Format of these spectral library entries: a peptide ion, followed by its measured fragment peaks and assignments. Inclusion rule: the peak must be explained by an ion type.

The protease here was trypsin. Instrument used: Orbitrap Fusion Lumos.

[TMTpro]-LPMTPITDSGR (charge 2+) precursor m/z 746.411
{175.12, 4} y1
{302.15, 3} y3-NH3
{305.21, 17} whole tag
{319.17, 48} y3
{330.15, 4} PMT internal
{390.30, 33} a1
{418.30, 74} b1
{427.22, 4} PITD internal
{518.22, 3} y5-NH3
{535.25, 3} y5
{646.39, 7} b3
{728.36, 4} y7-NH3
{729.43, 3} b4-H2O
{737.41, 4} prec-H2O 2+
{846.43, 5} y8
{977.47, 3} y9
{1056.51, 4} y10-H2O
{1057.50, 5} y10-NH3
{1074.52, 100} y10
{1173.65, 4} b8
Reliability: 99%

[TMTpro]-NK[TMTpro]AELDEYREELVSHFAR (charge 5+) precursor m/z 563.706
{110.07, 47} imm H
{175.12, 21} y1
{225.10, 8} SH internal
{246.16, 15} y2
{265.65, 39} y4 2+
{305.21, 8} whole tag
{309.16, 27} y5 2+
{393.22, 86} y3
{426.28, 31} b2 2+
{461.80, 21} b3 2+
{469.58, 15} y11 3+
{526.32, 37} b4 2+
{530.28, 41} y4
{560.30, 14} prec-NH3 5+
{617.31, 73} y5
{640.38, 35} b6 2+
{662.69, 100} b11 3+
{700.38, 65} b12 3+
{733.40, 27} b13 3+
{762.41, 32} b14 3+
{768.38, 17} y12 2+
{825.90, 21} y13 2+
{882.44, 22} y14 2+
{882.94, 26} y14 2+ isotope
{946.96, 22} y15 2+
{982.48, 20} y16 2+
Reliability: 99%

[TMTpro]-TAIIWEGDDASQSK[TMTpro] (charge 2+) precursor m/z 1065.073
{305.21, 10} whole tag
{406.26, 33} b1
{449.30, 6} a2
{451.32, 24} y1
{477.30, 54} b2
{538.35, 35} y2
{562.39, 18} a3
{590.38, 100} b3
{666.41, 14} y3
{675.47, 7} a4
{703.47, 83} b4
{753.44, 24} y4
{824.48, 33} y5
{861.55, 6} a5
{889.55, 21} b5
{939.51, 22} y6
{1018.59, 25} b6
{1054.54, 7} y7
{1056.07, 16} prec-H2O 2+
{1075.61, 5} b7
{1111.55, 39} y8
{1190.64, 14} b8
{1240.60, 22} y9
{1305.67, 16} b9
{1376.70, 9} b10
{1426.68, 46} y10
{1539.76, 24} y11
{1591.79, 5} b12
{1652.85, 8} y12
{1723.88, 7} y13
Reliability: 99%

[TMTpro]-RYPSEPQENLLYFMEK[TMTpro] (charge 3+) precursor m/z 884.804
{136.08, 5} imm Y
{451.32, 27} y1
{461.32, 4} b1
{469.26, 11} b5 2+
{562.35, 5} y2-H2O
{567.81, 6} y6 2+
{580.36, 30} y2
{581.81, 9} b7 2+
{646.33, 23} b8 2+
{694.84, 6} b9-NH3 2+
{703.35, 100} b9 2+
{711.40, 37} y3
{745.90, 29} y9 2+
{759.90, 71} b10 2+
{816.44, 44} b11 2+
{858.47, 41} y4
{897.97, 17} b12 2+
{909.51, 4} a5
{920.48, 10} b5-NH3
{937.50, 16} b5
{971.50, 5} b13 2+
{1021.53, 32} y5
{1134.62, 13} y6
{1291.66, 4} b8
{1405.70, 7} b9
{1490.79, 6} y9
{1518.78, 5} b10
{1603.87, 6} a11
{1631.86, 4} b11
Reliability: 99%